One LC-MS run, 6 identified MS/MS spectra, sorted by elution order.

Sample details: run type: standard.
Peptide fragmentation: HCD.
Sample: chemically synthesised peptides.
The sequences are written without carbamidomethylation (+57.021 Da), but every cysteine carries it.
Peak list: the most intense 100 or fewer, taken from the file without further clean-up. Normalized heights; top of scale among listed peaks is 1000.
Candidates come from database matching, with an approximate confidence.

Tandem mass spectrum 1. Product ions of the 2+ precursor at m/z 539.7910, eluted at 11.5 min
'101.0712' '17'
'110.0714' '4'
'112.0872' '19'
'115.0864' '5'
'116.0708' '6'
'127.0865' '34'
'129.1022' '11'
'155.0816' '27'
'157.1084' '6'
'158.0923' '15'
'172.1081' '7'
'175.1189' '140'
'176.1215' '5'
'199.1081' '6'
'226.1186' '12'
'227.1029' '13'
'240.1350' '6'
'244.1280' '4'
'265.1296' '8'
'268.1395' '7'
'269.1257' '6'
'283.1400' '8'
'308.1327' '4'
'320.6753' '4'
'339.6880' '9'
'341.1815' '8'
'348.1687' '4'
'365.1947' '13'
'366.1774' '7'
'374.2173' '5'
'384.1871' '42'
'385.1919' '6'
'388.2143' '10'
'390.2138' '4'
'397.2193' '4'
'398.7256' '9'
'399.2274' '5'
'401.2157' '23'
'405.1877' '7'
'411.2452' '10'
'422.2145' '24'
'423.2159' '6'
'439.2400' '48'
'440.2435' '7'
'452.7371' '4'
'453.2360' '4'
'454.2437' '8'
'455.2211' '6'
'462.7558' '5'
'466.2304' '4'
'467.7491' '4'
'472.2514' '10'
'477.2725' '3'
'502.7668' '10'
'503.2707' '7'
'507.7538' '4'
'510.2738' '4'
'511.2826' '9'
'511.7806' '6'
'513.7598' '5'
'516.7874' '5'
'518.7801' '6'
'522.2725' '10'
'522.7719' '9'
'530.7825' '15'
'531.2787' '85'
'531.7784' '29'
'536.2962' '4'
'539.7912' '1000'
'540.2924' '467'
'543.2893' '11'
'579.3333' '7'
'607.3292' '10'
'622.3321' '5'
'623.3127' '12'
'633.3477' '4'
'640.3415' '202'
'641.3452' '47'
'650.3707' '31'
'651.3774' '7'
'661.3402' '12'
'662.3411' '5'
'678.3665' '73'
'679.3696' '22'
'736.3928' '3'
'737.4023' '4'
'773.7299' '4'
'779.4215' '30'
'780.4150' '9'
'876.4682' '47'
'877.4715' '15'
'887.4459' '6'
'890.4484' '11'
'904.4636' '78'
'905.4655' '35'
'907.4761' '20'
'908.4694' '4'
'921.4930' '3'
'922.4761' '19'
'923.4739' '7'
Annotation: 175.1189 is y1, 401.2157 is y3, 472.2514 is y4, 543.2893 is y5, 640.3415 is y6, 320.6753 is y6 2+, 398.7256 is y7 2+, 462.7558 is y8 2+, 511.2826 is y9 2+, 155.0816 is b2, 283.1400 is b3, 439.2400 is b4, 536.2962 is b5, 607.3292 is b6, 678.3665 is b7, 339.6880 is b7 2+, 388.2143 is b8 2+, 904.4636 is b9, 452.7371 is b9 2+, 157.1084 is y1-H2O, 158.0923 is y1-NH3, 384.1871 is y3-NH3, 454.2437 is y4-H2O, 455.2211 is y4-NH3, 622.3321 is y6-H2O, 623.3127 is y6-NH3, 779.4215 is y7-NH3, 390.2138 is y7-NH3 2+, 907.4761 is y8-NH3, 502.7668 is y9-NH3 2+, 265.1296 is b3-H2O, 422.2145 is b4-NH3, 661.3402 is b7-NH3, 887.4459 is b9-NH3, 127.0865 is a2, 411.2452 is a4, 579.3333 is a6, 650.3707 is a7, 876.4682 is a9, 530.7825 is parent-H2O 2+, 531.2787 is parent-NH3 2+, 539.7912 is parent 2+, 199.1081 is internal PE-CO, 226.1186 is internal PQ, 227.1029 is internal PE, 240.1350 is internal PAA, 466.2304 is internal PAAPE, 101.0712 is immonium Q, 112.0872 is immonium R-NH3, 176.1215 is y1 13C, 385.1919 is y3-NH3 13C, 399.2274 is y7 2+ 13C, 423.2159 is b4-NH3 13C, 440.2435 is b4 13C, 453.2360 is b9 2+ 13C, 503.2707 is y9-NH3 2+ 13C, 511.7806 is y9 2+ 13C, 531.7784 is parent-NH3 2+ 13C, 540.2924 is parent 2+ 13C, 641.3452 is y6 13C, 651.3774 is a7 13C, 662.3411 is b7-NH3 13C, 679.3696 is b7 13C, 877.4715 is a9 13C, 905.4655 is b9 13C
Matches:
- GPQRPAAPER [0.99]
Modified residues: none
Elemental formula: C45H75N17O14
Precursor neutral mass: 1077.567 Da

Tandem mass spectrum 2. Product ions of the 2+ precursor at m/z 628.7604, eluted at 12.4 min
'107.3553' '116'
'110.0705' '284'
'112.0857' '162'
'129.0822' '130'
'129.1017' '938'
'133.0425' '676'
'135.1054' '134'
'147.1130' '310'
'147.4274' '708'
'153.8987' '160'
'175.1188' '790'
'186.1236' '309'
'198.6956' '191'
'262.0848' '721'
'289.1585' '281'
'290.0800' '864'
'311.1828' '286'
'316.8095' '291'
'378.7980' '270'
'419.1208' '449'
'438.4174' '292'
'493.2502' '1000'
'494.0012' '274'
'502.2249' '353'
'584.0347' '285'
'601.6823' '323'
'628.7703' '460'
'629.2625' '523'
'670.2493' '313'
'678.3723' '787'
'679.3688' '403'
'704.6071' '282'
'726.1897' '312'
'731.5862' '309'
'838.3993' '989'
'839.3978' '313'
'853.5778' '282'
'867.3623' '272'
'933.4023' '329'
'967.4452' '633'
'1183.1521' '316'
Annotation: 175.1188 is y1, 289.1585 is y2, 493.2502 is y4, 311.1828 is y5 2+, 678.3723 is y6, 838.3993 is y7, 967.4452 is y8, 290.0800 is b2, 419.1208 is b3, 133.0425 is a1, 262.0848 is a2, 186.1236 is internal GK, 112.0857 is immonium R-NH3, 839.3978 is y7 13C
Matches:
- CEECGKGFNR [0.99]
Modified residues: only the fixed ones
Elemental formula: C49H77N17O18S2
Precursor neutral mass: 1255.506 Da

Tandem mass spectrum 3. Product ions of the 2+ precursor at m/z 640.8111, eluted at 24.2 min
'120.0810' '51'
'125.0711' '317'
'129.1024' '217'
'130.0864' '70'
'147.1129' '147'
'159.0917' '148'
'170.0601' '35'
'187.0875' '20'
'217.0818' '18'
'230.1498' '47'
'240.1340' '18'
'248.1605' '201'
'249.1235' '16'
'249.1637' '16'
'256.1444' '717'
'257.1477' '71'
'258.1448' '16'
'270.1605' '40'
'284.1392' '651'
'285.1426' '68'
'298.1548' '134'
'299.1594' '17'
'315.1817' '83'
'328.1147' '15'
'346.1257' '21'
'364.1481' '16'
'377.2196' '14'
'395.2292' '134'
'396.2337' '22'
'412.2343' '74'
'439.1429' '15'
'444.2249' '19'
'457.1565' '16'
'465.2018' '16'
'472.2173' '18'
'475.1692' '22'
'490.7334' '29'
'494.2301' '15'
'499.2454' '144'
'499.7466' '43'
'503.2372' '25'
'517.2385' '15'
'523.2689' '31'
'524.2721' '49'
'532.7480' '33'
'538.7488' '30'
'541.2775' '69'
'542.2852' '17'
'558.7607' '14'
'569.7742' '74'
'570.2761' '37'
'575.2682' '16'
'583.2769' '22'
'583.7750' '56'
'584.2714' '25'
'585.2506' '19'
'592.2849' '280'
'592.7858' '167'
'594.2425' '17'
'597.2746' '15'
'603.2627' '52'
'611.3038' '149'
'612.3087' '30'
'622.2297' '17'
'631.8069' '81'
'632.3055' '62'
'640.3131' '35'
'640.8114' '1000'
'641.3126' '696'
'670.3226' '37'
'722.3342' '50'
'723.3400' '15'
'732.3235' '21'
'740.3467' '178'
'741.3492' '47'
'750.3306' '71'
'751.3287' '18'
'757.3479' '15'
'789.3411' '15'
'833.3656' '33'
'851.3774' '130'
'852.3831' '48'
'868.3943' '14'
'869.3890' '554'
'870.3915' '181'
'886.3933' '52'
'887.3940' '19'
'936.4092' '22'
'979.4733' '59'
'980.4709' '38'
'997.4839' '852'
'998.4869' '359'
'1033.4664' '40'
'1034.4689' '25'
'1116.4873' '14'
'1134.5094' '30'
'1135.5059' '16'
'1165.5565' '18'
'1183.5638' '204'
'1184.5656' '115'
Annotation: 147.1129 is y1, 248.1605 is y2, 395.2292 is y3, 524.2721 is y4, 611.3038 is y5, 740.3467 is y6, 869.3890 is y7, 997.4839 is y8, 499.2454 is y8 2+, 1183.5638 is y9, 592.2849 is y9 2+, 284.1392 is b2, 412.2343 is b3, 541.2775 is b4, 670.3226 is b5, 757.3479 is b6, 886.3933 is b7, 1033.4664 is b8, 517.2385 is b8 2+, 1134.5094 is b9, 129.1024 is y1-H2O, 130.0864 is y1-NH3, 230.1498 is y2-H2O, 377.2196 is y3-H2O, 722.3342 is y6-H2O, 851.3774 is y7-H2O, 979.4733 is y8-H2O, 490.7334 is y8-NH3 2+, 1165.5565 is y9-H2O, 583.2769 is y9-H2O 2+, 583.7750 is y9-NH3 2+, 523.2689 is b4-H2O, 256.1444 is a2, 631.8069 is parent-H2O 2+, 640.8114 is parent 2+, 217.0818 is internal ES, 240.1340 is internal KE-H2O, 249.1235 is internal FT, 258.1448 is internal KE, 315.1817 is internal WK, 328.1147 is internal EES-H2O, 346.1257 is internal EES, 364.1481 is internal SEF, 444.2249 is internal WKE, 465.2018 is internal SEFT, 475.1692 is internal EESE, 120.0810 is immonium F, 159.0917 is immonium W, 249.1637 is y2 13C, 257.1477 is a2 13C, 285.1426 is b2 13C, 396.2337 is y3 13C, 499.7466 is y8 2+ 13C, 542.2852 is b4 13C, 584.2714 is y9-NH3 2+ 13C, 592.7858 is y9 2+ 13C, 612.3087 is y5 13C, 632.3055 is parent-H2O 2+ 13C, 641.3126 is parent 2+ 13C, 723.3400 is y6-H2O 13C, 741.3492 is y6 13C, 852.3831 is y7-H2O 13C, 870.3915 is y7 13C, 887.3940 is b7 13C, 980.4709 is y8-H2O 13C, 998.4869 is y8 13C, 1034.4689 is b8 13C, 1135.5059 is b9 13C, 1184.5656 is y9 13C
Matches:
- PWKEESEFTK [0.99]
Modified residues: none
Elemental formula: C59H85N13O19
Precursor neutral mass: 1279.608 Da

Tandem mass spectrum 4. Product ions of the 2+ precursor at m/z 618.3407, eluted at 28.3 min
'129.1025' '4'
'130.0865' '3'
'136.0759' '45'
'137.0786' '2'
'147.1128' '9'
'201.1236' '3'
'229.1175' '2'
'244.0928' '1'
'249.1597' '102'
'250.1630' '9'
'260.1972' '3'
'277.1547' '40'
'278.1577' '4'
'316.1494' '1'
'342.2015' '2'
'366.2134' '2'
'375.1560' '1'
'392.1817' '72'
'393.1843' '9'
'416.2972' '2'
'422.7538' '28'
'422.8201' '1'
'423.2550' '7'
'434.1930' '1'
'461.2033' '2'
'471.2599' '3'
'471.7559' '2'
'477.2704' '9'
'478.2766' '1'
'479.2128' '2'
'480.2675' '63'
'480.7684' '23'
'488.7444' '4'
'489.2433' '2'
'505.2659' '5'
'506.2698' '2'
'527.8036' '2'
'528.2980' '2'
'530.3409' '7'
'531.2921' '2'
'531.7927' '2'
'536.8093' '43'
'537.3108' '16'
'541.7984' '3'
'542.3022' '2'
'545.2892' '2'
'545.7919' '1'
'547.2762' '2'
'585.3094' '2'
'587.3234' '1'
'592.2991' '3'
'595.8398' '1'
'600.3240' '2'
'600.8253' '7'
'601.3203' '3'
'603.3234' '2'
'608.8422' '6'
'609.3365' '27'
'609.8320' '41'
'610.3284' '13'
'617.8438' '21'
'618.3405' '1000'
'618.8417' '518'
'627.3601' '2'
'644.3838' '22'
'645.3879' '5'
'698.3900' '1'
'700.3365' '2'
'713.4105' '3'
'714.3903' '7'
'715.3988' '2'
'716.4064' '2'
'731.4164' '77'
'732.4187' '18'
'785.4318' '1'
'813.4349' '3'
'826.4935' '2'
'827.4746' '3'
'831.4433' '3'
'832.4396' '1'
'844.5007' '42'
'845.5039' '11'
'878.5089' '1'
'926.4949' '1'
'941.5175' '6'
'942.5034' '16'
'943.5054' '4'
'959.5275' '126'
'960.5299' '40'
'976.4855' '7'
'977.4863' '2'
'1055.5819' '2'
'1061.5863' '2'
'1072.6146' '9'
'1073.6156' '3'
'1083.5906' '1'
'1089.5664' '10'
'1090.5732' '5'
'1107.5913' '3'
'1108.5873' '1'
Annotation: 147.1128 is y1, 260.1972 is y2, 416.2972 is y3, 530.3409 is y4, 644.3838 is y5, 731.4164 is y6, 366.2134 is y6 2+, 844.5007 is y7, 422.7538 is y7 2+, 959.5275 is y8, 480.2675 is y8 2+, 1072.6146 is y9, 536.8093 is y9 2+, 277.1547 is b2, 392.1817 is b3, 505.2659 is b4, 592.2991 is b5, 976.4855 is b8, 488.7444 is b8 2+, 1089.5664 is b9, 545.2892 is b9 2+, 129.1025 is y1-H2O, 130.0865 is y1-NH3, 627.3601 is y5-NH3, 713.4105 is y6-H2O, 714.3903 is y6-NH3, 826.4935 is y7-H2O, 827.4746 is y7-NH3, 941.5175 is y8-H2O, 942.5034 is y8-NH3, 471.2599 is y8-H2O 2+, 1055.5819 is y9-NH3, 527.8036 is y9-H2O 2+, 528.2980 is y9-NH3 2+, 249.1597 is a2, 477.2704 is a4, 609.3365 is parent-H2O 2+, 609.8320 is parent-NH3 2+, 618.3405 is parent 2+, 201.1236 is internal LS, 229.1175 is internal LD, 316.1494 is internal DLS, 342.2015 is internal LDL, 136.0759 is immonium Y, 137.0786 is immonium Y 13C, 250.1630 is a2 13C, 278.1577 is b2 13C, 393.1843 is b3 13C, 423.2550 is y7 2+ 13C, 478.2766 is a4 13C, 480.7684 is y8 2+ 13C, 489.2433 is b8 2+ 13C, 506.2698 is b4 13C, 537.3108 is y9 2+ 13C, 545.7919 is b9 2+ 13C, 610.3284 is parent-NH3 2+ 13C, 618.8417 is parent 2+ 13C, 645.3879 is y5 13C, 715.3988 is y6-NH3 13C, 716.4064 is y6-NH3 13C2, 732.4187 is y6 13C, 845.5039 is y7 13C, 943.5054 is y8-NH3 13C, 960.5299 is y8 13C, 977.4863 is b8 13C, 1073.6156 is y9 13C, 1090.5732 is b9 13C
Matches:
- YLDLSNNRLK [0.99]
Modified residues: none
Elemental formula: C54H90N16O17
Precursor neutral mass: 1234.667 Da

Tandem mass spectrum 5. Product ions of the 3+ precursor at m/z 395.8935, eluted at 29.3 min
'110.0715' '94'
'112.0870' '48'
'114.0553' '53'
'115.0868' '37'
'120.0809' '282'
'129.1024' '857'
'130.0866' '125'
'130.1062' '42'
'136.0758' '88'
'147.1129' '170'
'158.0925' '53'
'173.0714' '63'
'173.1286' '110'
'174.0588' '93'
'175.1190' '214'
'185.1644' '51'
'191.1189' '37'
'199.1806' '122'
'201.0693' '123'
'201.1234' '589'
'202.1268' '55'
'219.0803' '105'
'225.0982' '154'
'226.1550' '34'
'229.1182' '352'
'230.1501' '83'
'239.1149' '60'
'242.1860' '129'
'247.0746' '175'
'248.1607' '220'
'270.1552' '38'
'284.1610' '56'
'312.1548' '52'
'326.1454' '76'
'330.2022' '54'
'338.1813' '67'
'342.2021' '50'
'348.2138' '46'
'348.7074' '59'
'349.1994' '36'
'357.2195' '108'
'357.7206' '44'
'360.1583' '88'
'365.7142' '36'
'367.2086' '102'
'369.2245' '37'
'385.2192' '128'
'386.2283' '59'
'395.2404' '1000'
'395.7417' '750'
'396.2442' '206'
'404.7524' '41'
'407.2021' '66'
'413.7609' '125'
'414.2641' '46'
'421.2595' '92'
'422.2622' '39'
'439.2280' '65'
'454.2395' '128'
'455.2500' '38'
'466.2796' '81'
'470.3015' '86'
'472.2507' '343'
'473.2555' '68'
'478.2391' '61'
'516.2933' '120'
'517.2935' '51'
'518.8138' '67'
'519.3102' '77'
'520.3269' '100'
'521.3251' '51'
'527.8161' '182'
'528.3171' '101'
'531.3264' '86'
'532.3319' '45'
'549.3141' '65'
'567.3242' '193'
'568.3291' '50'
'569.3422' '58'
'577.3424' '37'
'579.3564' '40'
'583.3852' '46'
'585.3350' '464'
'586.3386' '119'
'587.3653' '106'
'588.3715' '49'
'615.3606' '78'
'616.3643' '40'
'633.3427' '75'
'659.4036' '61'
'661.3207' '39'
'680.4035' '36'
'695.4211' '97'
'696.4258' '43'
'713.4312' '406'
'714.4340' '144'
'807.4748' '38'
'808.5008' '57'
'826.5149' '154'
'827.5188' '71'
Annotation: 147.1129 is y1, 248.1607 is y2, 385.2192 is y3, 472.2507 is y4, 585.3350 is y5, 713.4312 is y6, 357.2195 is y6 2+, 826.5149 is y7, 413.7609 is y7 2+, 470.3015 is y8 2+, 527.8161 is y9 2+, 247.0746 is b2, 360.1583 is b3, 129.1024 is y1-H2O, 130.0866 is y1-NH3, 230.1501 is y2-H2O, 367.2086 is y3-H2O, 454.2395 is y4-H2O, 567.3242 is y5-H2O, 695.4211 is y6-H2O, 348.2138 is y6-H2O 2+, 808.5008 is y7-H2O, 404.7524 is y7-H2O 2+, 518.8138 is y9-H2O 2+, 348.7074 is b6-H2O 2+, 349.1994 is b6-NH3 2+, 219.0803 is a2, 173.1286 is internal IS-CO, 201.1234 is internal IS, 225.0982 is internal SH, 229.1182 is internal DL, 239.1149 is internal HT, 242.1860 is internal LK, 326.1454 is internal SHT, 338.1813 is internal ISH, 342.2021 is internal DLL, 439.2280 is internal ISHT, 466.2796 is internal KISH, 110.0715 is immonium H, 130.1062 is y1-H2O 13C, 202.1268 is internal IS 13C, 357.7206 is y6 2+ 13C, 414.2641 is y7 2+ 13C, 473.2555 is y4 13C, 528.3171 is y9 2+ 13C, 568.3291 is y5-H2O 13C, 586.3386 is y5 13C, 696.4258 is y6-H2O 13C, 714.4340 is y6 13C, 827.5188 is y7 13C
Matches:
- MDLLKISHTK [0.99]
Modified residues: none
Elemental formula: C52H92N14O15S
Precursor neutral mass: 1184.659 Da

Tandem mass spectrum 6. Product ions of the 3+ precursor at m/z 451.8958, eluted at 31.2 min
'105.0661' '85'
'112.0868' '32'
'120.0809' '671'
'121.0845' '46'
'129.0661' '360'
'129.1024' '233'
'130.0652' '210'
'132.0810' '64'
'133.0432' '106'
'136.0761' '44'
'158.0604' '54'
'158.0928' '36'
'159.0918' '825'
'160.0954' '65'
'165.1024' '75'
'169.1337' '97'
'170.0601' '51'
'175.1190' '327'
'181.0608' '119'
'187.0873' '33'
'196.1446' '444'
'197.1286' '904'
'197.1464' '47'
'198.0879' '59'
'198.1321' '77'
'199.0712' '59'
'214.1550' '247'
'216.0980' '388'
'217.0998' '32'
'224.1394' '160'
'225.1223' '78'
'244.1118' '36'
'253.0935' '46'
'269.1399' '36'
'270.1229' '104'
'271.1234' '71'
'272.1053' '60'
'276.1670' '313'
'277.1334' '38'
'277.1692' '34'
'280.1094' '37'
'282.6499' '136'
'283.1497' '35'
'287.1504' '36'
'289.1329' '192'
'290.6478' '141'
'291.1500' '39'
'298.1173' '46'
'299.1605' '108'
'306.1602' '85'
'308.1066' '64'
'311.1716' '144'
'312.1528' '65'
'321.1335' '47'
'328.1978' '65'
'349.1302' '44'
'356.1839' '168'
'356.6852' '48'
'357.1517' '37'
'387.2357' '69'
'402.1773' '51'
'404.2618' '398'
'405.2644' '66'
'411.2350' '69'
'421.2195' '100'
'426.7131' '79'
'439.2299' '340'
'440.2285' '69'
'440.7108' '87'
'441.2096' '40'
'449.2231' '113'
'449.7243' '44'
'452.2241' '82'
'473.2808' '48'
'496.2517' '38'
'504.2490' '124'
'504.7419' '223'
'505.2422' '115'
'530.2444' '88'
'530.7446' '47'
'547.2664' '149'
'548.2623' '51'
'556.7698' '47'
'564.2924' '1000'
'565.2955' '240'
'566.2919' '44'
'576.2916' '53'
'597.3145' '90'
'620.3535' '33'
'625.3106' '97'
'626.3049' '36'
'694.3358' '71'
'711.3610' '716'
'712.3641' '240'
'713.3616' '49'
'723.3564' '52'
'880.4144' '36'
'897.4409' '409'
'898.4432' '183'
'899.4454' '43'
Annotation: 175.1190 is y1, 276.1670 is y2, 404.2618 is y3, 564.2924 is y4, 282.6499 is y4 2+, 711.3610 is y5, 356.1839 is y5 2+, 897.4409 is y6, 449.2231 is y6 2+, 556.7698 is y8 2+, 158.0928 is y1-NH3, 387.2357 is y3-NH3, 547.2664 is y4-NH3, 694.3358 is y5-NH3, 880.4144 is y6-NH3, 440.7108 is y6-NH3 2+, 504.2490 is y7-H2O 2+, 504.7419 is y7-NH3 2+, 224.1394 is b2-H2O, 225.1223 is b2-NH3, 311.1716 is b3-H2O, 312.1528 is b3-NH3, 439.2299 is b4-H2O, 625.3106 is b5-H2O, 214.1550 is a2, 198.0879 is internal SQ-H2O, 216.0980 is internal SQ, 280.1094 is internal FC-CO, 289.1329 is internal CK, 308.1066 is internal FC, 402.1773 is internal SQW, 112.0868 is immonium R-NH3, 120.0809 is immonium F, 133.0432 is immonium C(cam), 159.0918 is immonium W, 121.0845 is immonium F 13C, 160.0954 is immonium W 13C, 217.0998 is internal SQ 13C, 277.1692 is y2 13C, 283.1497 is y4 2+ 13C, 356.6852 is y5 2+ 13C, 405.2644 is y3 13C, 441.2096 is y6-NH3 2+ 13C, 449.7243 is y6 2+ 13C, 505.2422 is y7-NH3 2+ 13C, 565.2955 is y4 13C, 712.3641 is y5 13C, 713.3616 is y5 13C2, 898.4432 is y6 13C, 899.4454 is y6 13C2
Matches:
- QISQWFCKTR [0.99]
Modified residues: only the fixed ones
Elemental formula: C60H92N18O16S
Precursor neutral mass: 1352.666 Da